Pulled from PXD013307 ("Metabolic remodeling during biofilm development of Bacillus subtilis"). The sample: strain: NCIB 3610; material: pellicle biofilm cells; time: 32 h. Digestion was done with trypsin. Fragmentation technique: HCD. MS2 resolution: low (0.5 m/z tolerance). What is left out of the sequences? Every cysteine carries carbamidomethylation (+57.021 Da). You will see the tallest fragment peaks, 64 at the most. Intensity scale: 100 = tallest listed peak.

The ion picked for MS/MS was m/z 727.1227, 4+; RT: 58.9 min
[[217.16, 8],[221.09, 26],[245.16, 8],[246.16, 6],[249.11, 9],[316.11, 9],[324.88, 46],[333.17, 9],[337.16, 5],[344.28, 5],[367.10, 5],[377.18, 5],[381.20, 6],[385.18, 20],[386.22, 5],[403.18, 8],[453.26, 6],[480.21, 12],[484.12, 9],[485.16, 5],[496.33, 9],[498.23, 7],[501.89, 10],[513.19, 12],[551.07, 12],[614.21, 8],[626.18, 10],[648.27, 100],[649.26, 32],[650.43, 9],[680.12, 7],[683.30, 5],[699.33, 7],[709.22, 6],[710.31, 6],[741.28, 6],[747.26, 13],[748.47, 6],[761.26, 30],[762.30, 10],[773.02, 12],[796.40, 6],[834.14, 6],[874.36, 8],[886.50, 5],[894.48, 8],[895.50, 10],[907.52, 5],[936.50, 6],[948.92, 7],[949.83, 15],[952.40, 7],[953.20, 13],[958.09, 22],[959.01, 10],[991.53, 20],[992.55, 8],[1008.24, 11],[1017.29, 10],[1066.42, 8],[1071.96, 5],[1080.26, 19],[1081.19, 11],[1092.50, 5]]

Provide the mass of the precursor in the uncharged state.
First m/z − 1.00728, then × 4: 2904.462 Da.

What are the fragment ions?
333.17 = y3 +SVK | 480.21 = y4 +F | 648.27 = y6 +PA | 324.88 = y6^2 | 747.26 = y7 +V | 894.48 = y8 +F | 991.53 = y9 +P | 496.33 = y9^2 | 1092.50 = y10 +T | 773.02 = y13^2 +WHE | 952.40 = y16^2 +DMI | 249.11 = b2 +TF | 377.18 = b3 +K | 761.26 = b7 | 381.20 = b7^2 | 874.36 = b8 +I | 501.89 = b9^2 +Q | 907.52 = b15^2 | 958.09 = b16^2 +T | 1080.26 = b18^2 +PF | 316.11 = y3-17 | 513.19 = b5-18 | 614.21 = b6-18 | 948.92 = b16-18^2 | 221.09 = a2 | 649.26 = y6 isotope | 762.30 = b7 isotope | 992.55 = y9 isotope

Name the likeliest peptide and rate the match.
TFKPGTEIQDMIWHETPFVPAFSVK, near certain

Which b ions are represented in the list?
b2, b3, b7, b8, b9, b15, b16 and b18.

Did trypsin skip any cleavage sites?
No, none.

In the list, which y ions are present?
y3, y4, y6, y7, y8, y9, y10, y13 and y16.